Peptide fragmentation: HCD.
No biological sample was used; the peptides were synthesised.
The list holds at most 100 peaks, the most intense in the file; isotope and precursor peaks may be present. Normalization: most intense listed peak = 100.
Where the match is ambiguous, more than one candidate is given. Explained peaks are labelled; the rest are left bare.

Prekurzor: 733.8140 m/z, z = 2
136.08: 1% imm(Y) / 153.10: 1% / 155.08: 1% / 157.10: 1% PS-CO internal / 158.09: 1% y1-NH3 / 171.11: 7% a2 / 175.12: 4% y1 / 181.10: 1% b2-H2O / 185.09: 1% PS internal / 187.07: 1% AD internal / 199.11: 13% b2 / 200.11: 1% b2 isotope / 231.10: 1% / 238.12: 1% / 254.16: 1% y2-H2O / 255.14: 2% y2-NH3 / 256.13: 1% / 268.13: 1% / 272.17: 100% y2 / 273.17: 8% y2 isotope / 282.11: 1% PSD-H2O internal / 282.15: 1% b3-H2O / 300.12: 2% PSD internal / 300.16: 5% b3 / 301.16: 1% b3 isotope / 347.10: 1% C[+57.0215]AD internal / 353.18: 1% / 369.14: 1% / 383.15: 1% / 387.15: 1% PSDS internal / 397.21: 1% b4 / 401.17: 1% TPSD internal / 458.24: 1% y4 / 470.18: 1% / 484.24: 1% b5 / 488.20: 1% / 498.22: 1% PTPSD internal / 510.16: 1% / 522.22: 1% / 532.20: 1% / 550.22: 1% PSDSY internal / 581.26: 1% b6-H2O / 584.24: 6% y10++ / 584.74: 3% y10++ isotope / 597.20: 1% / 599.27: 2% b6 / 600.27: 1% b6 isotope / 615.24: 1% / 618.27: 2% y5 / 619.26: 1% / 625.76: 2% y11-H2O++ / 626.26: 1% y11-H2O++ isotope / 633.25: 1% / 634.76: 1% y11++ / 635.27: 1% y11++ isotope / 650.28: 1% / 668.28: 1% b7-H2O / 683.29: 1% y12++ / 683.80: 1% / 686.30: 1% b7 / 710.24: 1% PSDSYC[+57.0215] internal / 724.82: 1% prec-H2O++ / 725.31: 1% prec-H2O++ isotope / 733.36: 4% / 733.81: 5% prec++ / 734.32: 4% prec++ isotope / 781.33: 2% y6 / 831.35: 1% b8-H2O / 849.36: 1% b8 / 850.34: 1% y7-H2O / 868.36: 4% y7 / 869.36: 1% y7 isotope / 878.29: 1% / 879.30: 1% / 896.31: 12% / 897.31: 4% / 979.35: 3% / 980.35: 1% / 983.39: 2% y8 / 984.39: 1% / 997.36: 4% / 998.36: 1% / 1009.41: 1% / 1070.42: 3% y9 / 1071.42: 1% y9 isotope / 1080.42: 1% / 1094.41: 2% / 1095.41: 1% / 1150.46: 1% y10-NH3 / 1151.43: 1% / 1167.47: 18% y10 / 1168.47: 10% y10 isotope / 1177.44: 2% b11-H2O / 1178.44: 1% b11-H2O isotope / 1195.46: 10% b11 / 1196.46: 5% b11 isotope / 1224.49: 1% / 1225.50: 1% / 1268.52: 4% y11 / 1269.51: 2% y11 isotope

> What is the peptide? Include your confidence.
* TPTPSDSYC[+57.0215]ADPR	0.99

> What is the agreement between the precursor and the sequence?
The calculated m/z equals 733.8145; accordingly, the error equals -0.6 ppm.